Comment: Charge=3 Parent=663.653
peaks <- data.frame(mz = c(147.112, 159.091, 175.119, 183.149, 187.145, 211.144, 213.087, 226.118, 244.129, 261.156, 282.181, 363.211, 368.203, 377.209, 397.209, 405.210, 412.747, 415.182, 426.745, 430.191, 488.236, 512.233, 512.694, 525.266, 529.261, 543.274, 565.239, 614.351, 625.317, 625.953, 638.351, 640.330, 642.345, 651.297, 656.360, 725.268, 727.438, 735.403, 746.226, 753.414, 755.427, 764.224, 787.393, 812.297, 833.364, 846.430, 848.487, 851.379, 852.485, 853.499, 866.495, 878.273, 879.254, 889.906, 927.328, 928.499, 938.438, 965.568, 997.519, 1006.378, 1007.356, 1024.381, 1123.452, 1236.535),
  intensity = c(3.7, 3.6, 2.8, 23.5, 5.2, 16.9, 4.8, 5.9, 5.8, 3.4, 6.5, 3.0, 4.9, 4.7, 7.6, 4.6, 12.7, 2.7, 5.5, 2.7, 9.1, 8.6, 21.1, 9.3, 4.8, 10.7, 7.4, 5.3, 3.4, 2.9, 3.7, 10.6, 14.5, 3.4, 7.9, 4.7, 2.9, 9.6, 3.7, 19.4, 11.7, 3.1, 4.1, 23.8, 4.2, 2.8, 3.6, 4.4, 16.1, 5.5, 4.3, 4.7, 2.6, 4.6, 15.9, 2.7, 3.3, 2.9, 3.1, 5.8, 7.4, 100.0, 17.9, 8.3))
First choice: IPLADDKLVPDSC[+57.0215]C[+57.0215]GSNK
Conf.: very high, 99%
Elemental formula: C82H137N23O30S2
Intensity explained: 69%
Cleavages seen: 14 of 17
Protein match: Tetraspanin (MEDL_59649, A0A8S3UZA6)
Species: Mytilus edulis
Measured neutral mass: 1987.937 Da
Ions assigned:
  147.112 y1
  261.156 y2
  405.210 y4
  565.239 y5
  725.268 y6
  812.297 y7
  927.328 y8
  1024.381 y9
  512.694 y9++
  1123.452 y10
  1236.535 y11
  833.364 y15++
  889.906 y16++
  938.438 y17++
  625.953 y17+++
  211.144 b2
  625.317 b6
  753.414 b7
  377.209 b7++
  866.495 b8
  965.568 b9
  244.129 y2-NH3
  1006.378 y9-H2O
  1007.356 y9-NH3
  735.403 b7-H2O
  368.203 b7-H2O++
  848.487 b8-H2O
  183.149 a2
  213.087 internal-PD
  282.181 internal-PLA
  397.209 internal-PLAD
  415.182 internal-LADD
  430.191 internal-ADDK
  512.233 internal-PLADD
  640.330 internal-PLADDK

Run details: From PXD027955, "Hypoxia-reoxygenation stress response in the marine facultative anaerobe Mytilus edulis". Species: Mytilus edulis. The sample: material: digestive gland mitochondria; extract: phosphoprotein enrichment; treatment: hypoxia-reoxygenation (10 min anoxia, 15 min reoxygenation). Proteins were cut into peptides with trypsin. Note that the instrument was Q Exactive.